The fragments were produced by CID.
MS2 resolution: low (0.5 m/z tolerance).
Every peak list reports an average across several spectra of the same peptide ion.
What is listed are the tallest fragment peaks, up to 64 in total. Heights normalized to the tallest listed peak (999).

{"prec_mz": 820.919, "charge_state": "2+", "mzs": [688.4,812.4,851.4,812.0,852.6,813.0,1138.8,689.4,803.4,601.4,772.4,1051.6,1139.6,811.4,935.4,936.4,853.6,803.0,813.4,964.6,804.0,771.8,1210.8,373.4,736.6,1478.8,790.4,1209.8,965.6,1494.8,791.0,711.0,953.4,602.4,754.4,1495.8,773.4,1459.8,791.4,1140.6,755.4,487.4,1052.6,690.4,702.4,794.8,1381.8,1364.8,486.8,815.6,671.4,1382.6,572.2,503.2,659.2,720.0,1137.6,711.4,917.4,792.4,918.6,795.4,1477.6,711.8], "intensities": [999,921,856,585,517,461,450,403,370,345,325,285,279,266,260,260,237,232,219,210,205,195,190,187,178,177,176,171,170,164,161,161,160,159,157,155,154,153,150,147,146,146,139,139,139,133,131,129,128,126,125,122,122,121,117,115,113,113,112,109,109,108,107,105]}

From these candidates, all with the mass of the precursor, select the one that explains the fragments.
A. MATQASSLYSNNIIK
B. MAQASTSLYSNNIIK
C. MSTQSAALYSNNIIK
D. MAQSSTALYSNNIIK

(A)
Tally of matched b and y ions: 16 for A, 13 for B, 12 for C and 12 for D.

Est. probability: 99%
Assigned peaks: 373.4 y3, 487.4 y4, 503.2 b5, 572.2 b6-H2O, 601.4 y5, 602.4 y5 13C, 671.4 y6-NH3, 688.4 y6, 689.4 y6 13C, 720.0 y13++, 772.4 b8-H2O, 790.4 b8, 812.4 parent-H2O++, 851.4 y7, 852.6 y7 13C, 935.4 b9-H2O, 936.4 b9-NH3, 953.4 b9, 964.6 y8, 1051.6 y9, 1052.6 y9 13C, 1137.6 b11-NH3, 1138.8 y10, 1209.8 y11, 1381.8 b13, 1494.8 b14, 1495.8 b14 13C